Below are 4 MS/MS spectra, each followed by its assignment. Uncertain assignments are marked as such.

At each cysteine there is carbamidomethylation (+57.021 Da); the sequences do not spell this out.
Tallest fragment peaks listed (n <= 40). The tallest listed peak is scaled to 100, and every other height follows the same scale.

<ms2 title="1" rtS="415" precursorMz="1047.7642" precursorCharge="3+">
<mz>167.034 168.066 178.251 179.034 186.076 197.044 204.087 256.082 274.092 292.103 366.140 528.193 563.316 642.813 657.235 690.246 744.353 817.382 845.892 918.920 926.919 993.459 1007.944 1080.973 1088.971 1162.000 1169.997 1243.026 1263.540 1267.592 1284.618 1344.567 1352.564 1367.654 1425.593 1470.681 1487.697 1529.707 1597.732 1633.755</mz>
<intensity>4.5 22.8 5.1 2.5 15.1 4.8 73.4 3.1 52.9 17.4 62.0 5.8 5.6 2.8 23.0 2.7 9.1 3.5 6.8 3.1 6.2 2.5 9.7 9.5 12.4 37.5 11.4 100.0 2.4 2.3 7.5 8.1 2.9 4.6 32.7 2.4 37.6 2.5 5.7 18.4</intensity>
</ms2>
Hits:
1) YKN[Glycan:HexNAc3Hex5Fuc1NeuAc1]NSDISSTR (confidence 90%)
Modifications: an N-glycan of composition HexNAc3Hex5Fuc1NeuAc1 on N3 | Theoretical neutral mass: 3140.2662 Da
Fragment annotation: 168.066 = HexNAc-2H2O oxonium, 186.076 = HexNAc-H2O oxonium, 204.087 = HexNAc oxonium, 274.092 = NeuAc-H2O oxonium, 292.103 = NeuAc oxonium, 366.140 = HexHexNAc oxonium, 528.193 = Hex2HexNAc oxonium, 563.316 = y_5, 642.813 = Y0^2, 657.235 = HexHexNAcNeuAc oxonium, 744.353 = Y1^2, 817.382 = b_7-18, 845.892 = Y2^2, 918.920 = Y2+Fuc^2, 926.919 = Y3^2, 993.459 = y_9, 1007.944 = Y4^2, 1088.971 = Y5^2, 1284.618 = Y0, 1487.697 = Y1, 1633.755 = Y1+Fuc

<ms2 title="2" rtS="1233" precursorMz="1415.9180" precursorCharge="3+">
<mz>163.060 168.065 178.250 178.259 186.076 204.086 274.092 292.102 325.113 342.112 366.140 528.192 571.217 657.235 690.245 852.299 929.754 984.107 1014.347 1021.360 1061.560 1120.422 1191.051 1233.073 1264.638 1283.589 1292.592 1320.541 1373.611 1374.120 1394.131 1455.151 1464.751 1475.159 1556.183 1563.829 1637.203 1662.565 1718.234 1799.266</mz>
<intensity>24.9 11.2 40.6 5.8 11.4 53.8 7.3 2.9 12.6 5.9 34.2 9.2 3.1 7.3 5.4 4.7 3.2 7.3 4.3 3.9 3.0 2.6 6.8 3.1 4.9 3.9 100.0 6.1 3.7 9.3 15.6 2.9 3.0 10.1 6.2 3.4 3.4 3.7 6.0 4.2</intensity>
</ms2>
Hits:
1) STGKPTLYNVSLVM[Oxidation]SDTAGTCY carrying about 1865 Da of N-glycan of unsettled composition (confidence 90%)
Fragment annotation: 168.065 = HexNAc-2H2O oxonium, 186.076 = HexNAc-H2O oxonium, 204.086 = HexNAc oxonium, 342.112 = y_2, 366.140 = HexHexNAc oxonium, 528.192 = Hex2HexNAc oxonium, 571.217 = y_5, 929.754 = Y2^3, 1021.360 = y_9, 1061.560 = b_10, 1120.422 = y_10, 1191.051 = Y0^2, 1292.592 = Y1^2, 1320.541 = y_12, 1394.131 = Y2^2, 1475.159 = Y3^2, 1556.183 = Y4^2, 1637.203 = Y5^2

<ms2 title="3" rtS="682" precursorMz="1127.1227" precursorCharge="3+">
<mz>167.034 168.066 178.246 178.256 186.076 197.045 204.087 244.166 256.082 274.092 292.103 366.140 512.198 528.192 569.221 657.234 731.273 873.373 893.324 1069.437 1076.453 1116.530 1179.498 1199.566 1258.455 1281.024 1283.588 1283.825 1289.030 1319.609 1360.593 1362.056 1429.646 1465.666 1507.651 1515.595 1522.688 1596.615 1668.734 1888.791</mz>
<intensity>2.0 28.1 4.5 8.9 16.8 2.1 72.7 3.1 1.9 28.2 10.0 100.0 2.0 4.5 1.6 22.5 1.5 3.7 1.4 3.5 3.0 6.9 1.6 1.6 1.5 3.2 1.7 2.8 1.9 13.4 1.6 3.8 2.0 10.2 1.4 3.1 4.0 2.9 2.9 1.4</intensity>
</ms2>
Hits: unknown

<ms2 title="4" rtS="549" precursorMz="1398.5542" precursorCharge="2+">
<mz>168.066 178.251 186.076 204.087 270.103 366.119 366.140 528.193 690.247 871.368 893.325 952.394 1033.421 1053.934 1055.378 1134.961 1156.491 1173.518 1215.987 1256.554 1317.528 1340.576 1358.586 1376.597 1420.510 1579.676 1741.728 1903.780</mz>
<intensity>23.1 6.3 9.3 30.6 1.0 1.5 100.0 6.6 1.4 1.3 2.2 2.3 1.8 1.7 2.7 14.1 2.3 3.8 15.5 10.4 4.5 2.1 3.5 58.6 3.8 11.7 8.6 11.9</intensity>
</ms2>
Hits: unknown

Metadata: Species of origin: Homo sapiens. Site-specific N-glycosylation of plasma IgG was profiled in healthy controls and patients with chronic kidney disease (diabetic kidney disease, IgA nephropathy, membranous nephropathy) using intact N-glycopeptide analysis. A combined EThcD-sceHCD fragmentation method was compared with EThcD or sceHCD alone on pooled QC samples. The protease here was trypsin. Measured on Orbitrap Fusion Lumos (HCD).